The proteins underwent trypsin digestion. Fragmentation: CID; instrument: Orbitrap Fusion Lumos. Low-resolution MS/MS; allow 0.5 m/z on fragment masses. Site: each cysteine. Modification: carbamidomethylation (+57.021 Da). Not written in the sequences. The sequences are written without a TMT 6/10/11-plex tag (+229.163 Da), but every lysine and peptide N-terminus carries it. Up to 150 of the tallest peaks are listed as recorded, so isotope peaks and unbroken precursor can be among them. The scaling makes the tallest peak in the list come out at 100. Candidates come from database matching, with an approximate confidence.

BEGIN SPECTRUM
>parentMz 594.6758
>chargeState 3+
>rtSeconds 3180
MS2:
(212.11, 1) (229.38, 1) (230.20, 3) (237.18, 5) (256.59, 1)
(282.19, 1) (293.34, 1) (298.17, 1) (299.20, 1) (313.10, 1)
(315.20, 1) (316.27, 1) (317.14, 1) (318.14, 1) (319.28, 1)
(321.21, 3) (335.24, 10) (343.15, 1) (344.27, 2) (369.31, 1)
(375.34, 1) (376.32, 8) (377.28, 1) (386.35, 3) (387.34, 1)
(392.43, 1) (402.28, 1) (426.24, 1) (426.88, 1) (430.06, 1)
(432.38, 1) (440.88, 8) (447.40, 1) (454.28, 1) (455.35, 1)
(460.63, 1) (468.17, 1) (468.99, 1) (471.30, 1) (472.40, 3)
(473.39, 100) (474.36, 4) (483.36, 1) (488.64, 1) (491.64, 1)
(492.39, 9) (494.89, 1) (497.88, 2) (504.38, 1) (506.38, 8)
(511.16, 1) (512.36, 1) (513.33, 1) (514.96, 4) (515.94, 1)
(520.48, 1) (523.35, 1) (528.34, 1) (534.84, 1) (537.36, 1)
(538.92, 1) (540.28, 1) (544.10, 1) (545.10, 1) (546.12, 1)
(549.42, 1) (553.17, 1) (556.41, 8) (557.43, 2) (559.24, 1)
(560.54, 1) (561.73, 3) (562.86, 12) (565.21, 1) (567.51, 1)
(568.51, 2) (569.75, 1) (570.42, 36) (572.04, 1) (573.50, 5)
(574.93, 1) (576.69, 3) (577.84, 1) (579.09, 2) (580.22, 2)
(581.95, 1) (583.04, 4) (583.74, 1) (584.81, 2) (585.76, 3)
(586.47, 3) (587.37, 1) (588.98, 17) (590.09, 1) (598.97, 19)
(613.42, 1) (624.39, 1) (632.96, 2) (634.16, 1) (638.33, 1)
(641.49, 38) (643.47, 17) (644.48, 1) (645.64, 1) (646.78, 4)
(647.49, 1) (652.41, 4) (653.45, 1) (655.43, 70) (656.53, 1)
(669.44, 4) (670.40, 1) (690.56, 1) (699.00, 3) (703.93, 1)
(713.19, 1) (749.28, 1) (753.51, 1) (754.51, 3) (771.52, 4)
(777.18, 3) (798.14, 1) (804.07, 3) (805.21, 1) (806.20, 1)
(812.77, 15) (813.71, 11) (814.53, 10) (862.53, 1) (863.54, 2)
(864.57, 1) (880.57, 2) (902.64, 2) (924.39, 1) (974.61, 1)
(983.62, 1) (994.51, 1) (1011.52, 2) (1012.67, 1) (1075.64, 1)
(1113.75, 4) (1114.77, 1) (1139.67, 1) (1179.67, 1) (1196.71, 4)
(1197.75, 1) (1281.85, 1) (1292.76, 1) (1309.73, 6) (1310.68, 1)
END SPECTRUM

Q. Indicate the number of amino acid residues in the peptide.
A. 12 residues long.

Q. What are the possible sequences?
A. RPGEPNMQGIPK
Estimated probability: 99%
Other possibilities: none

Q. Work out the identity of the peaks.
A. [(237.18, "y2^2"), (335.24, "b4^2"), (376.32, "y1"), (377.28, "y1 13C"), (386.35, "b1"), (387.34, "b1 13C"), (440.88, "b6^2"), (473.39, "y2"), (474.36, "y2 13C"), (506.38, "b7^2"), (570.42, "b8^2"), (586.47, "y3"), (587.37, "y3 13C"), (588.98, "prec-18^3"), (598.97, "b9^2"), (641.49, "y10-18^2 or a4"), (643.47, "y4"), (644.48, "y4 13C"), (652.41, "b4-17"), (653.45, "b4-17 13C"), (655.43, "b10^2"), (669.44, "b4"), (670.40, "b4 13C"), (699.00, "y11^2"), (754.51, "y5-17"), (771.52, "y5"), (863.54, "b6-17"), (864.57, "b6-17 13C"), (880.57, "b6"), (1011.52, "b7"), (1012.67, "b7 13C"), (1113.75, "y8"), (1114.77, "y8 13C"), (1196.71, "b9"), (1197.75, "b9 13C"), (1309.73, "b10"), (1310.68, "b10 13C")]